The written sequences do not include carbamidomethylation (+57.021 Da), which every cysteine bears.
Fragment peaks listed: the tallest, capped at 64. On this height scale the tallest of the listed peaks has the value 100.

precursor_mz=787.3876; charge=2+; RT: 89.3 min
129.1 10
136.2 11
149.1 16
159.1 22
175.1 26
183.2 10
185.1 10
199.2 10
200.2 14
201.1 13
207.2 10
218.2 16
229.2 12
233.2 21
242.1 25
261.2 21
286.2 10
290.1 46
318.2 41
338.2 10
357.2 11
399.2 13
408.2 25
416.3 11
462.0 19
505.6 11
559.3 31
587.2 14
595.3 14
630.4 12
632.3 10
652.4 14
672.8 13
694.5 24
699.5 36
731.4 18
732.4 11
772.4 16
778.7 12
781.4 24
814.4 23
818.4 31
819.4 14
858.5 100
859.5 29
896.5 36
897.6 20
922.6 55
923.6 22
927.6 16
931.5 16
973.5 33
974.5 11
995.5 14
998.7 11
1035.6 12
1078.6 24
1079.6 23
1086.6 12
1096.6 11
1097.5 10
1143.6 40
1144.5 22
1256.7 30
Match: WMIGIDPESEGLAR (confidence 0.99)
PTMs: none; Calculated monoisotopic mass: 1572.7606 Da; Mass error: +0.0 ppm; Intensity explained: 35%; Backbone bonds with an ion: 9 of 13; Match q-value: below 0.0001; Protein match: Acetaldehyde dehydrogenase 2 (mhpF, A0R4S7); Protein positions: 33-46
Peak labels:
  175.1 y1 +R
  416.3 y4 +GLA
  632.3 y6 +SE
  858.5 y8 +PE
  973.5 y9 +D
  1086.6 y10 +I
  1143.6 y11 +G
  1256.7 y12 +I
  694.5 y13^2 +M
  318.2 b2 +WM
  229.2 y2-NH3
  290.1 a2
  778.7 precursor-H2O^2
  859.5 y8 isotope
  974.5 y9 isotope
  1144.5 y11 isotope

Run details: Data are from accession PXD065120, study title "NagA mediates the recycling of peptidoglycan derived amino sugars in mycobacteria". The analysed material came from Mycolicibacterium smegmatis. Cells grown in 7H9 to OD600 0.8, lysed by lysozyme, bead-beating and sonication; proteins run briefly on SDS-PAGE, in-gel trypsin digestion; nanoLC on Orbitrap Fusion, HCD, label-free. Sample details: material: whole cells; medium: Middlebrook 7H9; time: mid-exponential phase (OD600 0.8); genotype: wild type. The sample was digested using trypsin. Instrument used: Orbitrap Fusion. The fragment scans are low resolution (about ±0.5 m/z).